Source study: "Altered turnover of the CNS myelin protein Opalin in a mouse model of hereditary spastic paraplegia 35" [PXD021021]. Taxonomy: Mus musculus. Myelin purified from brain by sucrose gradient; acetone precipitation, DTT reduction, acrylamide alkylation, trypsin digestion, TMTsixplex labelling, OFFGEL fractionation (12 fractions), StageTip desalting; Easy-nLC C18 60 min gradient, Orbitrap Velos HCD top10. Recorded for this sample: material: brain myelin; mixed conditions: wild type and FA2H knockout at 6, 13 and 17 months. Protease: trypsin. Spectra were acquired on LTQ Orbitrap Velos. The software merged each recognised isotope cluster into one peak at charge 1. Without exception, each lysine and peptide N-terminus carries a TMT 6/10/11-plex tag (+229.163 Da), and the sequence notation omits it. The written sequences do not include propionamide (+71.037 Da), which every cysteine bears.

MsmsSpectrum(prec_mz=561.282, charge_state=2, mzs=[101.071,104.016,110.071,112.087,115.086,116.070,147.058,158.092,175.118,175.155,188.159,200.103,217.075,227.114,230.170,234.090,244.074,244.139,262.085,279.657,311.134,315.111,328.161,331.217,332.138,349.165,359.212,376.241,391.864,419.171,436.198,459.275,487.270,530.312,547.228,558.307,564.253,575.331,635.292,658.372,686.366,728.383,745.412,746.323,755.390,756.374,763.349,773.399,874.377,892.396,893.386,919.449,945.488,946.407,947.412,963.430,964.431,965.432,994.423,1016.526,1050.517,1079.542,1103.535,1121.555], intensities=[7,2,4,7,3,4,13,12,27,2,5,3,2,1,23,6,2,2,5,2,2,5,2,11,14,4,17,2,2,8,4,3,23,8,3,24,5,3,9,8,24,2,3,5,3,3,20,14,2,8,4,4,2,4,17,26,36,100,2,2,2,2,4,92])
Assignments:
ion	m/z
y1 +R	175.118
y2 +C	349.165
y3 +S	436.198
y4 +Q	564.253
y5 +A	635.292
y6 +Q	763.349
b1 +E	359.212
b2 +Q	487.270
b3 +A	558.307
b4 +Q	686.366
b5 +S	773.399
y1-NH3	158.092
y2-NH3	332.138
y3-NH3	419.171
y4-NH3	547.228
y6-NH3	746.323
b5-H2O	755.390
b5-NH3	756.374
a1	331.217
a2	459.275
a3	530.312
a4	658.372
parent	1121.555
internal QAQ	328.161
Imm-Q	101.071
Imm-R-NH3	112.087
tag ion	230.170
ID: EQAQSCR
Est. probability: 99%
PTMs: only the fixed ones
Backbone bonds with an ion: 6 of 6
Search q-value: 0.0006
Order not fixed by the main ion series: none